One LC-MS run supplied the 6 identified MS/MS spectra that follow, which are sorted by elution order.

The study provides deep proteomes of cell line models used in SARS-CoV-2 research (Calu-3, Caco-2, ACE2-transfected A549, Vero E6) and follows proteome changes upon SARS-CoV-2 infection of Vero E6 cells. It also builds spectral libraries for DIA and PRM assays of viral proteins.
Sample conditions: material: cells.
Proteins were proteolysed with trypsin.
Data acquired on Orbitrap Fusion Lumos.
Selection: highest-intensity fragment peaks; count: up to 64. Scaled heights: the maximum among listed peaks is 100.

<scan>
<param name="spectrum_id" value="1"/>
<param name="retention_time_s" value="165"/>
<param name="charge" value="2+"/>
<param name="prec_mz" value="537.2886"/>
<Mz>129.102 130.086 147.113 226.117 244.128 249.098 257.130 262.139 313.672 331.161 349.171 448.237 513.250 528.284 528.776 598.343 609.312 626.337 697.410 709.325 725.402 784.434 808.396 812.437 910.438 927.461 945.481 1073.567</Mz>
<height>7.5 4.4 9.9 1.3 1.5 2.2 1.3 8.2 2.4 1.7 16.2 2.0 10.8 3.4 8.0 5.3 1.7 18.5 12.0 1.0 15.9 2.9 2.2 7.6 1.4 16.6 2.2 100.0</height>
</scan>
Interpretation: RANGNLVSDK
Conf.: 99%
Close rivals: none found
Precursor neutral mass: 1072.563 Da
Peak annotations: 129.10 y1-H2O | 130.09 y1-NH3 | 147.11 y1 | 244.13 y2-H2O | 257.13 b5++ | 262.14 y2 | 313.67 b6++ | 331.16 y3-H2O | 349.17 y3 | 448.24 y4 | 513.25 b5 | 528.28 precursor-H2O++ | 528.78 precursor-NH3++ | 598.34 a6 | 609.31 b6-NH3 | 626.34 b6 | 697.41 a7 | 725.40 b7 | 812.44 b8 | 910.44 b9-NH3 | 927.46 b9 | 1073.57 precursor

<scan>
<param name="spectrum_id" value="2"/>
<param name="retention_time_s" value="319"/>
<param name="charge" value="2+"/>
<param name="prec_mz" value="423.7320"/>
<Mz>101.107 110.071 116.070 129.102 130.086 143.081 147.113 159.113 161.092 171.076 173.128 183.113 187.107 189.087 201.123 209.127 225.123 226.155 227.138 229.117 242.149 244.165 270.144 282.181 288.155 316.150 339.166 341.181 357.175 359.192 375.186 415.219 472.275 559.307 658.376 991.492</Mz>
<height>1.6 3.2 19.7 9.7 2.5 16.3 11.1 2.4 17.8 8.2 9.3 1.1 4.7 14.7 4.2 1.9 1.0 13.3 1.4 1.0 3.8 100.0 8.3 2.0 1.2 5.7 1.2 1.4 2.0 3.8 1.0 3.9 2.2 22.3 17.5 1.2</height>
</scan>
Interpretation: STVSLDPK
Conf.: 99%
Close rivals: none found
Precursor neutral mass: 845.449 Da
Peak annotations: 101.11 immonium K | 129.10 y1-H2O | 130.09 y1-NH3 | 147.11 y1 | 159.11 internal-VS-CO | 161.09 a2 | 171.08 b2-H2O | 173.13 internal-TV-CO | 183.11 internal-TV-H2O | 187.11 internal-VS | 189.09 b2 | 201.12 internal-TV | 226.16 y2-H2O | 227.14 y2-NH3 | 229.12 internal-LD | 244.17 y2 | 270.14 b3-H2O | 288.16 b3 | 316.15 internal-SLD | 341.18 y3-H2O | 357.18 b4-H2O | 359.19 y3 | 375.19 b4 | 415.22 precursor-NH3++ | 472.28 y4 | 559.31 y5 | 658.38 y6

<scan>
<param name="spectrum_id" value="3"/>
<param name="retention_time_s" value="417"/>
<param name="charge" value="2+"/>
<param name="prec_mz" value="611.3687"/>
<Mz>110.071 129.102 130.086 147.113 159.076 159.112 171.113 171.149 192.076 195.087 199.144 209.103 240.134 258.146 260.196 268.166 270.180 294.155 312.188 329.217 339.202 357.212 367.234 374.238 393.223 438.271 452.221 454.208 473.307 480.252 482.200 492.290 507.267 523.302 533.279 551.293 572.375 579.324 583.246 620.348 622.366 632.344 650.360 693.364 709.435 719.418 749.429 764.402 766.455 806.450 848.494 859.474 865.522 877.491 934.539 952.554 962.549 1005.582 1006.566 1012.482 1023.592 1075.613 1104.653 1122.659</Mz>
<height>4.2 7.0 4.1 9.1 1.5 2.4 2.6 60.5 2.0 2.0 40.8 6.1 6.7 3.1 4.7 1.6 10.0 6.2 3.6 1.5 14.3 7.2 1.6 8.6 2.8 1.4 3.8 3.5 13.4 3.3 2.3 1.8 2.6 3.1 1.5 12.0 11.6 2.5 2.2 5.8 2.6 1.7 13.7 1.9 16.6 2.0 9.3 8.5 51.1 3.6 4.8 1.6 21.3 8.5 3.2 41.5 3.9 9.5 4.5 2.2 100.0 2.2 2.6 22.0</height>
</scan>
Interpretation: VAVDKHQALLK
Conf.: 99%
Close rivals: none found
Precursor neutral mass: 1220.723 Da
Peak annotations: 110.07 immonium H | 129.10 y1-H2O | 130.09 y1-NH3 | 147.11 y1 | 171.11 b2 | 260.20 y2 | 270.18 b3 | 480.25 internal-VDKH | 572.38 y5 | 622.37 a6 | 632.34 b6-H2O | 650.36 b6 | 709.44 y6 | 934.54 y8-H2O | 952.55 y8 | 1075.61 b10 | 1104.65 y10-H2O | 1122.66 y10

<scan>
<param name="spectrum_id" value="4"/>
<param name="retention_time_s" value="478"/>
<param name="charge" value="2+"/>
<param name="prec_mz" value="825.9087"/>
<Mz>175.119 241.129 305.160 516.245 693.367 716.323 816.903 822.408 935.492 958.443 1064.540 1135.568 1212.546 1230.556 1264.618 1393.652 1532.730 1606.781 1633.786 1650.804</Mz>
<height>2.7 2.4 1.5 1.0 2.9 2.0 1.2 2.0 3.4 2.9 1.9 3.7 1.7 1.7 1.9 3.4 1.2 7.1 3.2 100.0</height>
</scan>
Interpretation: TREEAELEANSVFR
Conf.: 99%
Close rivals: none found
Precursor neutral mass: 1649.803 Da
Peak annotations: 175.12 y1 | 241.13 b2-NH3 | 305.16 y2-NH3 | 516.25 b4 | 693.37 y6 | 716.32 b6 | 816.90 precursor-H2O++ | 822.41 y7 | 935.49 y8 | 958.44 b8 | 1064.54 y9 | 1135.57 y10 | 1212.55 b11-H2O | 1230.56 b11 | 1264.62 y11 | 1393.65 y12 | 1532.73 y13-NH3 | 1650.80 precursor

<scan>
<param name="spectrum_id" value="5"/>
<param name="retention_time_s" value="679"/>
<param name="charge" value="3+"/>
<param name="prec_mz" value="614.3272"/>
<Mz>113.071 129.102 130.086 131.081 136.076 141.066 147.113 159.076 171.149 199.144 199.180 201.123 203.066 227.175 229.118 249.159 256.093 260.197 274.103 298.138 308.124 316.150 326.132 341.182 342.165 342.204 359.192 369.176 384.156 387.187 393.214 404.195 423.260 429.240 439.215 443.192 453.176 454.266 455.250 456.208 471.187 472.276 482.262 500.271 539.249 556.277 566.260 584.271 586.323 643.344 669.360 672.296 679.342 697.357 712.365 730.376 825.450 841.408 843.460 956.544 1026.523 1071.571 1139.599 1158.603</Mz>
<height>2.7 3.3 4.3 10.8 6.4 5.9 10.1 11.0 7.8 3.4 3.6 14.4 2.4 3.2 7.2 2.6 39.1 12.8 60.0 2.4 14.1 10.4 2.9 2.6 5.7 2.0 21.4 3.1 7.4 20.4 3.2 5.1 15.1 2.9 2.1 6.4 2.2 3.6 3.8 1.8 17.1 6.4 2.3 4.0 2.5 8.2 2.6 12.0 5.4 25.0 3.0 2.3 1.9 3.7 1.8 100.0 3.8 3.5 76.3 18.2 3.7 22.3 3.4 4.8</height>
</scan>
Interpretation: VVTATETLALGIHMPC[Carbamidomethyl]K
Conf.: 90%
Close rivals: none found
Precursor neutral mass: 1839.960 Da
Peak annotations: 129.10 y1-H2O | 130.09 y1-NH3 | 147.11 y1 | 171.15 a2 | 199.14 b2 | 404.20 y3 | 454.27 b5-H2O | 472.28 b5 | 672.30 y5 | 1026.52 y9 | 1139.60 y10

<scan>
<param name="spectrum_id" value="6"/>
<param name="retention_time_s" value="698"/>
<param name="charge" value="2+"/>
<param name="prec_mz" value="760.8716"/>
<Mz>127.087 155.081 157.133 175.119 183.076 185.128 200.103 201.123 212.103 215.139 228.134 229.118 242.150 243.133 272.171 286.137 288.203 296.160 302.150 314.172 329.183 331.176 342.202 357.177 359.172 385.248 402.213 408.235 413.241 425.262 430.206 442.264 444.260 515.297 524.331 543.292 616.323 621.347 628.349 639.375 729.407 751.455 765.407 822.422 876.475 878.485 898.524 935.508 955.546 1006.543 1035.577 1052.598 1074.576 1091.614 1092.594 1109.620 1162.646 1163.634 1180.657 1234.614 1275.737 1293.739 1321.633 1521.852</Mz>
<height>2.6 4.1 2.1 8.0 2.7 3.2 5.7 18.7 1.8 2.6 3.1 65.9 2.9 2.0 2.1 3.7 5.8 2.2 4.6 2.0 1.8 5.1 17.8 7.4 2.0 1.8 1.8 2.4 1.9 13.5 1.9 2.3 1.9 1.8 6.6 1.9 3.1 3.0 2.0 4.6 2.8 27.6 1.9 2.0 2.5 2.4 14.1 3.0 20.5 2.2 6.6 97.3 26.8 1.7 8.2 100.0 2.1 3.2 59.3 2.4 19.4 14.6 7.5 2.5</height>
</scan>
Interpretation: AQSC[Carbamidomethyl]PTFLC[Carbamidomethyl]ALPR
Conf.: 90%
Close rivals: none found
Precursor neutral mass: 1519.729 Da
Peak annotations: 175.12 y1 | 183.08 b2-NH3 | 200.10 b2 | 272.17 y2 | 616.32 y5 | 729.41 y6 | 876.48 y7 | 1074.58 y9 | 1234.61 y10 | 1321.63 y11